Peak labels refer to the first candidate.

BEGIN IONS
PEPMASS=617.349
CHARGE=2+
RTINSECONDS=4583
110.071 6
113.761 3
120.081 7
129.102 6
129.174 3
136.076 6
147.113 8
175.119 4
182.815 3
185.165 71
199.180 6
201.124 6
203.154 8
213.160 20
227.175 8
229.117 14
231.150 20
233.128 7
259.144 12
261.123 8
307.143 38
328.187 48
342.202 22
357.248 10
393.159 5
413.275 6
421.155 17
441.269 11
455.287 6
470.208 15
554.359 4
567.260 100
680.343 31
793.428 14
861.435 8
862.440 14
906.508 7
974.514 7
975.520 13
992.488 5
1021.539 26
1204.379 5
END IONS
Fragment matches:
567.260,y(4)
185.165,a(2)
328.187,b(3)
307.143,y(2)
680.343,y(5)
1021.539,y(8)
342.202,internal IDL
213.160,b(2)
421.155,internal PYC[Carbamidomethyl]
470.208,y(3)
229.117,internal ID
793.428,y(6)
441.269,b(4)
227.175,internal LI
261.123,internal PY
147.113,y(1)
233.128,internal PY-CO
906.508,y(7)
413.275,a(4)
201.124,internal ID-CO
129.102,y(1)-H2O
199.180,internal LI-CO
136.076,Imm-Y
455.287,internal IDLI
554.359,b(5)
Best hit: VIDLILPYC[Carbamidomethyl]K, near certain
Chemical formula: C58H96N12O15S
Monoisotopic mass: 1232.6839 Da
Share of listed intensity explained: 79%
Bonds covered: 8 of 9
Observed mass: 1232.683 Da
Residues whose order the peaks leave open: V1-I2

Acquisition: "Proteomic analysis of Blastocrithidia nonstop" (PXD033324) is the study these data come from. Sample conditions: organism: Blastocrithidia nonstop; strain: p57; material: cells; extract: tryptic peptides (FASP). Protease: trypsin. Spectra were recorded on LTQ Orbitrap Elite using HCD fragmentation.